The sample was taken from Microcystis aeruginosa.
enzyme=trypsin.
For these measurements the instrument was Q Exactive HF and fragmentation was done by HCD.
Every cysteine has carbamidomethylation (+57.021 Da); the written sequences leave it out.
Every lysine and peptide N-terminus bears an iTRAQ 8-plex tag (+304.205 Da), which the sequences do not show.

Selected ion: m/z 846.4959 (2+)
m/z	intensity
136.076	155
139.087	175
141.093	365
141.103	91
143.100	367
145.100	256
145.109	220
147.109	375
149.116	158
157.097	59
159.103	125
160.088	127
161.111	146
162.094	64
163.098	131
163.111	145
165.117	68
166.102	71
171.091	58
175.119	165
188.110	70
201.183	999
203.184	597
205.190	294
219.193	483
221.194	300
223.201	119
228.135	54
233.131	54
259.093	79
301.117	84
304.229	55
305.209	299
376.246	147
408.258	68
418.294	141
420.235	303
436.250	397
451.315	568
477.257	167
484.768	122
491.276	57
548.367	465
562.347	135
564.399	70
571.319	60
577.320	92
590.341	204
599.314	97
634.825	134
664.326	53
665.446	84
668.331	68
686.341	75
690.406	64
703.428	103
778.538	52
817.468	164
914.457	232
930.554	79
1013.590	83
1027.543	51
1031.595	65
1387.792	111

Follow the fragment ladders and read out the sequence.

For precursor m/z 846.4959 and charge 2+: neutral mass 1690.977 Da.

y series, reading in from the C-terminus, initial value water plus a proton (19.018):
y1 451.315: +432.297 = K(+304.21)
y2 564.399: +113.084 = L/I
y3 665.446: +101.047 = T
y4 778.538: +113.092 = L/I
How far from the last y ion to MH+? 913.45 = unidentified residues

Stepping through the b ions from the N-terminus, beginning from a proton (1.007):
b1 436.250: +435.243 = M with the terminal +304.21
b2 599.314: +163.064 = Y
b3 686.341: +87.027 = S
b5 914.457: +228.116 = possibly D + L/I, or E + V
b6 1027.543: +113.086 = L/I
The last b ion falls 646.43 short of MH+ minus water, which corresponds to unidentified residues

Reading, N- to C-terminus: MYS<gap 228.116>LTLK (unresolved stretches are given as masses). Read L as L or I.

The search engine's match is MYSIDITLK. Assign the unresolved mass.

228.116: ID, 228.111 by calculation
The whole peptide comes to 1690.979 Da, against 1690.977 measured.

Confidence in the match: near certain
Ion assignments: 451.315 (y(1)), 436.250 (b(1)), 305.209 (tag ion), 914.457 (b(5)), 136.076 (imm(Y)), 599.314 (b(2)), 665.446 (y(3)), 686.341 (b(3)), 564.399 (y(2)), 408.258 (a(1)), 668.331 (b(3)-H2O), 571.319 (a(2)), 778.538 (y(4)), 1027.543 (b(6))
Likely interfering peptide: DGILNLTLPK (2+), giving 477.257 (b(2)), 548.367 (y(2)), 590.341 (b(3)), 703.428 (b(4)), 817.468 (b(5)), 930.554 (b(6)), 1031.595 (b(7))